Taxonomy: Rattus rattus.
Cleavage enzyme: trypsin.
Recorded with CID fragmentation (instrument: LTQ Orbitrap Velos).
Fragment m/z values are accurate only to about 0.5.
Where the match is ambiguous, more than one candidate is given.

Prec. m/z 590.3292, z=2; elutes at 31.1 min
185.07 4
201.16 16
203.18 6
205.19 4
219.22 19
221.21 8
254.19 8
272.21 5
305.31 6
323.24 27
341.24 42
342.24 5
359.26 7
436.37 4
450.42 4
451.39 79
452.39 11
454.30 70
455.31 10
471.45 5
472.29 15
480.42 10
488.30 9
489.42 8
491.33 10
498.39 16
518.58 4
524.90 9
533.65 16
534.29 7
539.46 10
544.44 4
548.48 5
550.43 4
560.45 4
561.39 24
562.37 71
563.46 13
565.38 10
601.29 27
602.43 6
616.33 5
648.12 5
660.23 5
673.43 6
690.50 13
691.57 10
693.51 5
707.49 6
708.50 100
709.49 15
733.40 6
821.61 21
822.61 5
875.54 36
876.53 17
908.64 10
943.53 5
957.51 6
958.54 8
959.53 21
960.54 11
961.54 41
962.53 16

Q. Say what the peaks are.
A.
b_2: 185.07
b_3-H2O: 254.19
b_3: 272.21
b_4-H2O: 341.24
b_4: 359.26
y_1: 451.39
y_1 iso1: 452.39
b_5-H2O: 454.30
b_5-H2O iso1: 455.31
b_5: 472.29
y_6^2: 498.39
y_7-H2O^2: 524.90
y_2-H2O: 561.39
b_6: 601.29
b_6 iso1: 602.43
y_3-H2O: 690.50
y_3: 708.50
y_3 iso1: 709.49
y_4: 821.61
y_4 iso1: 822.61
y_5: 908.64

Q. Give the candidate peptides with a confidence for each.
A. [+42.0106]-AASSLEQK[+304.2054], probability 99%

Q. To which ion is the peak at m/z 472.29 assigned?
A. For m/z 472.29, the assignment is b_5: the first 5 residues (AASSL), charge 1+.

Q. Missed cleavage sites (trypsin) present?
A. No site was missed.

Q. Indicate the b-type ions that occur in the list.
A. b2, b3, b4, b5 and b6.

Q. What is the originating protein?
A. Dual specificity mitogen-activated protein kinase kinase 7 (Map2k7, Q4KSH7, Rattus norvegicus), residues 2 to 9.